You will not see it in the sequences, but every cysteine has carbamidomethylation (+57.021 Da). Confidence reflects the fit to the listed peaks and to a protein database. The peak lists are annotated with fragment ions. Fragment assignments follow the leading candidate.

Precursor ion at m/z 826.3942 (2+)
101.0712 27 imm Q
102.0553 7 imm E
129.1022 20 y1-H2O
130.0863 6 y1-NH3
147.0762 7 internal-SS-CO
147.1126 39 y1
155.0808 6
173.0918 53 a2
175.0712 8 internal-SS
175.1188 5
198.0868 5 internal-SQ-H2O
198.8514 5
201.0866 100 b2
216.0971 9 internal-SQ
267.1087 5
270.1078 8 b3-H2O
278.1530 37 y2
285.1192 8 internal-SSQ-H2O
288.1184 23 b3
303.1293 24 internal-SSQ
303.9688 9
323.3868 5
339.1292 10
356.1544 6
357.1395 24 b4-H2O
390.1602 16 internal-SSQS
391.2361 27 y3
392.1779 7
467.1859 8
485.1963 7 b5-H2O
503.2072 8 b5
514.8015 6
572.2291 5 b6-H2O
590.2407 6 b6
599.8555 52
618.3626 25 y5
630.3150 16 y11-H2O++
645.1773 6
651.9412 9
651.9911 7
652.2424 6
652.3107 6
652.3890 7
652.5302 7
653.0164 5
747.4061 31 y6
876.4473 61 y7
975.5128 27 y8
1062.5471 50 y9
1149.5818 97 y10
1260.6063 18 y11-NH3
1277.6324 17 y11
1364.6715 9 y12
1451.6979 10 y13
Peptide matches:
1. AESSQSSVEENLLMK (confidence 0.99)
Molecular formula: C67H114N18O28S
Error: -1.9 ppm
Intensity explained: 83%
Backbone bonds with an ion: 12 of 14
Measured neutral mass: 1650.774 Da
Residues the ladder does not order: A1-E2, N11-L12

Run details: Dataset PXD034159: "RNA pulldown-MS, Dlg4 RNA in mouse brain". The analysed material came from Mus musculus. The study aims to find brain RNA-binding proteins that prefer m6A-modified RNA. Biotinylated RNA baits from a known m6A site in the Dlg4 (PSD-95) mRNA 3'-UTR, carrying m6A or unmodified A, were used for pulldowns from mouse brain lysate. Enrichment was compared against the A-RNA and no-RNA pulldowns. Recorded for this sample: material: brain lysate; extract: RNA pulldown eluate (biotin elution). The protease used was trypsin. Instrument: Q Exactive HF.